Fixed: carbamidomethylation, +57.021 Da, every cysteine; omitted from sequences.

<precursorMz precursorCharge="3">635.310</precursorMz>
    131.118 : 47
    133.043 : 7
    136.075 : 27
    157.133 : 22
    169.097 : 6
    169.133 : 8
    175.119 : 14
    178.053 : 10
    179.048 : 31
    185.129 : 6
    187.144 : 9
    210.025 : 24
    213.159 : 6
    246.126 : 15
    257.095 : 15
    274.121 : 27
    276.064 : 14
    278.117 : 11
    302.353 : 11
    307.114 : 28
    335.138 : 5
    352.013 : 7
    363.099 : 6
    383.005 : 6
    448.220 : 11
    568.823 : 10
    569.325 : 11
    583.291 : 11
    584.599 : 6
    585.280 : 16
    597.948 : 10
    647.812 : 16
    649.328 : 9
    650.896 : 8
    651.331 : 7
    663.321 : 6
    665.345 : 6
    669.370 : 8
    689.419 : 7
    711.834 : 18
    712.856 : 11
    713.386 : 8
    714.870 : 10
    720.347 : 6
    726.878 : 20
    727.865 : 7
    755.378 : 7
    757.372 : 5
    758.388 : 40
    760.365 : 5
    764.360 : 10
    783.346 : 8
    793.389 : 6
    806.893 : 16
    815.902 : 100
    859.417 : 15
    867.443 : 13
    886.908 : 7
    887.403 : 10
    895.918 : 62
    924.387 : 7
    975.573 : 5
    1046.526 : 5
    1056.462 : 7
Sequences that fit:
  LCDSYEIRPGKHLGVC: 0.99
From protein: Heterogeneous nuclear ribonucleoprotein R (HNRNPR, O43390)
Species: Homo sapiens
Observed mass: 1902.908 Da
Order taken from the database: Y5-E6, I7-R8, P9-K11
Ion assignments:
179.05: y1
278.12: y2
335.14: y3
448.22: y4
585.28: y5
867.44: y8
568.82: y10^2
714.87: y12^2
758.39: y13^2
815.90: y14^2
895.92: y15^2
274.12: b2
806.89: y14-H2O^2
886.91: y15-H2O^2
887.40: y15-NH3^2
246.13: a2
276.06: int. CD
363.10: int. CDS
133.04: immonium C(cam)
136.08: immonium Y
569.33: y10^2 iso1

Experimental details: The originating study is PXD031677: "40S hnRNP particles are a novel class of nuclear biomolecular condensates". Species: Homo sapiens. Cleaved with trypsin.